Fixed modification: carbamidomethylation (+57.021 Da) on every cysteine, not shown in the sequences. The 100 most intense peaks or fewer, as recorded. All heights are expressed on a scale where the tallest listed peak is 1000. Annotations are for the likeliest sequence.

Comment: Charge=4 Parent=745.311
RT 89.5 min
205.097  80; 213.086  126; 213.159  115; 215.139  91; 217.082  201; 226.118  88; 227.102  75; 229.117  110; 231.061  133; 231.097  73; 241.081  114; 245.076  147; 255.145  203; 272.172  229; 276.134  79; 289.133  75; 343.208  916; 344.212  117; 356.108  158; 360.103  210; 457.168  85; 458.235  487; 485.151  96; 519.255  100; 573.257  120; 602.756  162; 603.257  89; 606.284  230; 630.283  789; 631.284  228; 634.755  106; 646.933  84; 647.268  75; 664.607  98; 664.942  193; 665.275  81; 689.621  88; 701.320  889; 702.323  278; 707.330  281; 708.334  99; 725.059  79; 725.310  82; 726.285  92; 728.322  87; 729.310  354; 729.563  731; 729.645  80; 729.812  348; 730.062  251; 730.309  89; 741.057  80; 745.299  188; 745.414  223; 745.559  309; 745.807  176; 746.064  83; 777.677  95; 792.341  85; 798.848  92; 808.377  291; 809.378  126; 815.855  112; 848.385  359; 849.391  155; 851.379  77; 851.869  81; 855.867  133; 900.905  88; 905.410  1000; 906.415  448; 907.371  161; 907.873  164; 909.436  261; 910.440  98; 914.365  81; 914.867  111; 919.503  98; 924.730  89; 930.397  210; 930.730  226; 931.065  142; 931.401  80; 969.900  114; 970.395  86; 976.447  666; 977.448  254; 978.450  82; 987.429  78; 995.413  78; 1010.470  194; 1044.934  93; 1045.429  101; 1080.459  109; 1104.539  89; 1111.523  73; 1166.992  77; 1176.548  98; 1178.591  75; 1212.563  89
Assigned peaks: 272.172 y2+ | 343.208 y3+ | 458.235 y4+ | 573.257 y5+ | 630.283 y6+ | 701.320 y7+ | 848.385 y8+ | 905.410 y9+ | 976.447 y10+ | 1104.539 y11+ | 255.145 y2-NH3+ | 729.310 p-CH4SO++++ | 741.057 p-NH3++++ | 276.134 int. AGF | 360.103 int. DDE | 344.212 y3+ iso1 | 631.284 y6+ iso1 | 702.323 y7+ iso1 | 729.563 p-CH4SO++++ iso1 | 729.812 p-CH4SO++++ iso2 | 730.062 p-CH4SO++++ iso3 | 849.391 y8+ iso1 | 906.415 y9+ iso1 | 977.448 y10+ iso1 | 978.450 y10+ iso2
Proposed peptide: MDDEVAALVIDNGS[+79.9663]GM[+15.9949]CKAGFAGDDAPR
Certainty: good
Mods: phosphorylation on S14 and oxidation on M16
Formula: C118H189N34O48PS3
Calculated mass: 2977.2293 Da
Intensity explained: 51%
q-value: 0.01
Order not fixed by the main ion series: M1-C17, P27-R28

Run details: Species listed for the study: Homo sapiens and Doryteuthis pealeii. For digestion, trypsin was used. Note that the data were acquired on Orbitrap Exploris 480 with HCD fragmentation.